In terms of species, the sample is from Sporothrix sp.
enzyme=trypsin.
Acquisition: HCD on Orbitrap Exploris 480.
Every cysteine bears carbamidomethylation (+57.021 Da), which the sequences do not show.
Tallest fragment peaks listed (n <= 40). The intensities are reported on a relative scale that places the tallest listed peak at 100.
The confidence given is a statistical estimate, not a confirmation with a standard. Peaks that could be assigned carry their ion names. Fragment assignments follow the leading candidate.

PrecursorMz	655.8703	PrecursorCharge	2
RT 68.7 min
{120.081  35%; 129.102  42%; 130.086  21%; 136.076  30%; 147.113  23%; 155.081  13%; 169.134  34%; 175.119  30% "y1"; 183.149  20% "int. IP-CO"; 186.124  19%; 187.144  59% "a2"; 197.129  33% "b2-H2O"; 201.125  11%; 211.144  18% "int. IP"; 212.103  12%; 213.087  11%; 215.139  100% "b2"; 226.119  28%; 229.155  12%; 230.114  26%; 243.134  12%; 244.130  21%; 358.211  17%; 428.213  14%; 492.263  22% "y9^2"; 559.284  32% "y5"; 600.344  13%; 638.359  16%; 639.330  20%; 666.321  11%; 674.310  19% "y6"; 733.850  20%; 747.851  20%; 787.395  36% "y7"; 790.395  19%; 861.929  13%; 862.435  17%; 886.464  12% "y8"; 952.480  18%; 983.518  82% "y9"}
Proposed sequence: TIIPVLDSPEAR
Confidence: 99%
Mods: none
Formula: C58H99N15O19
Intensity explained: 46%
Backbone bonds with an ion: 7 of 11
Order not fixed by the main ion series: T1-I2, S8-A11